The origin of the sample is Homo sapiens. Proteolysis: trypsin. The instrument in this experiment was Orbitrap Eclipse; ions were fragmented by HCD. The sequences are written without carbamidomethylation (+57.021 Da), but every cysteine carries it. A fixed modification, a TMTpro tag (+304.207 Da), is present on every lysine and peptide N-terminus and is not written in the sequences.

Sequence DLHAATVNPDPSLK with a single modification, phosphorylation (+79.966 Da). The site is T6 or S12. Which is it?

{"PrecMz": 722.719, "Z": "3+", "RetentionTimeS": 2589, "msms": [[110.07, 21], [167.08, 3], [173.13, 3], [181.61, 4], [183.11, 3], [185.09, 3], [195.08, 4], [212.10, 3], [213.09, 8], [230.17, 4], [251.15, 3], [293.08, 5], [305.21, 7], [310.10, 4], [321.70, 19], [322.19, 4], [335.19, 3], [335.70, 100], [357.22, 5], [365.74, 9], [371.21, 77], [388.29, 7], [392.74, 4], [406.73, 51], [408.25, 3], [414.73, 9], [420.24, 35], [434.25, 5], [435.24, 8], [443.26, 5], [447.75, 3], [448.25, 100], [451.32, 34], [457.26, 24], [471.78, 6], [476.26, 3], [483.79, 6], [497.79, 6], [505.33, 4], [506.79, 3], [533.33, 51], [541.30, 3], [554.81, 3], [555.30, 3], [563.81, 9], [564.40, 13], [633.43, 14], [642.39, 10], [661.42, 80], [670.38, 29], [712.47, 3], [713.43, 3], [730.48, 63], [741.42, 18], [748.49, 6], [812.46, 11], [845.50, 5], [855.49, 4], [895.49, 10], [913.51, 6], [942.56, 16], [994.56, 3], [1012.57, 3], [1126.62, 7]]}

Modification at S12 explains y4++ at 414.73, b6++ at 457.26 and b8++ at 563.81; modification at T6 does not. S12 carries the modification: DLHAATVNPDPS(ph)LK.

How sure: firm, 99%
Assigned peaks:
- y1, 451.32
- y2, 564.40
- y4++, 414.73
- b1, 420.24
- b2, 533.33
- b3, 670.38
- b3++, 335.70
- b4, 741.42
- b4++, 371.21
- b5, 812.46
- b5++, 406.73
- b6, 913.51
- b6++, 457.26
- b7, 1012.57
- b7++, 506.79
- b8, 1126.62
- b8++, 563.81
- y3-H3PO4, 633.43
- y4-H3PO4, 730.48
- y4-H3PO4++, 365.74
- y5-H3PO4, 845.50
- y6-H3PO4, 942.56
- y6-H3PO4++, 471.78
- b6-H2O, 895.49
- b6-H2O++, 448.25
- b7-H2O, 994.56
- b7-H2O++, 497.79
- b8-H2O++, 554.81
- b8-NH3++, 555.30
- a2, 505.33
- a3, 642.39
- a4, 713.43
- internal-PD-CO, 185.09
- internal-NP, 212.10
- internal-PD, 213.09
- internal-LH, 251.15
- internal-LHA, 322.19
- imm H, 110.07
- whole tag, 305.21